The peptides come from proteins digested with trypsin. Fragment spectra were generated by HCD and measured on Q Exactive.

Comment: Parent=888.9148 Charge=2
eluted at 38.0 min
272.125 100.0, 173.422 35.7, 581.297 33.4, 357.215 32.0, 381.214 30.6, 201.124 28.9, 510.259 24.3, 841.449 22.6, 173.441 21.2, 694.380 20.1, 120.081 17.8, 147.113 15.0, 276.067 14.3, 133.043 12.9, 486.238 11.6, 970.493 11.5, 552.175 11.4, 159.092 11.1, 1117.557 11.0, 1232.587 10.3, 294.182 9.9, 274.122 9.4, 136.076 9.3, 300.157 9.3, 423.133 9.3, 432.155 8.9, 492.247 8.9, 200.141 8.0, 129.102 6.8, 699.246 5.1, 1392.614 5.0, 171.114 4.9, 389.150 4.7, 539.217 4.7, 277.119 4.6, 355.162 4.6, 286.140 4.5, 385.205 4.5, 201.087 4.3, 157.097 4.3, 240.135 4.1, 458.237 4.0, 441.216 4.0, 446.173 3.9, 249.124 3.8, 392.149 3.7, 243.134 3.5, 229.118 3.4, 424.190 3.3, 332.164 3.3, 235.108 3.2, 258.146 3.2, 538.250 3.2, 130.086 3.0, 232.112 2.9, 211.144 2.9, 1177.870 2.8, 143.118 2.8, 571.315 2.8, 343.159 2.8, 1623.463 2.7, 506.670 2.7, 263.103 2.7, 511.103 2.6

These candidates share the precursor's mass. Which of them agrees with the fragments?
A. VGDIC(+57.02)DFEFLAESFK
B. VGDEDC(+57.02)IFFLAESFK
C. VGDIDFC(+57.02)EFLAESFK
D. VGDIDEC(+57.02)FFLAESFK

Candidate A: VGDIC(+57.02)DFEFLAESFK. Matched b and y ions: 14 for A, 9 for B, 12 for C and 11 for D.

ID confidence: high, 99%
Labelled peaks:
  147.113 y1
  294.182 y2
  381.214 y3
  510.259 y4
  581.297 y5
  694.380 y6
  841.449 y7
  970.493 y8
  1117.557 y9
  1232.587 y10
  1392.614 y11
  157.097 b2
  272.125 b3
  385.205 b4
  130.086 y1-NH3
  492.247 y4-H2O
  129.102 a2
  357.215 a4
  201.087 AE internal
  201.124 DI-CO internal
  229.118 DI internal
  235.108 SF internal
  249.124 FE-CO internal
  263.103 DF internal
  274.122 IC(+57.02) internal
  276.067 C(+57.02)D internal
  277.119 FE internal
  286.140 GDI internal
  389.150 DIC(+57.02) internal
  392.149 DFE internal
  423.133 C(+57.02)DF internal
  424.190 FEF internal
  446.173 GDIC(+57.02) internal
  539.217 DFEF internal
  552.175 C(+57.02)DFE internal
  120.081 F immonium
  133.043 C(cam) immonium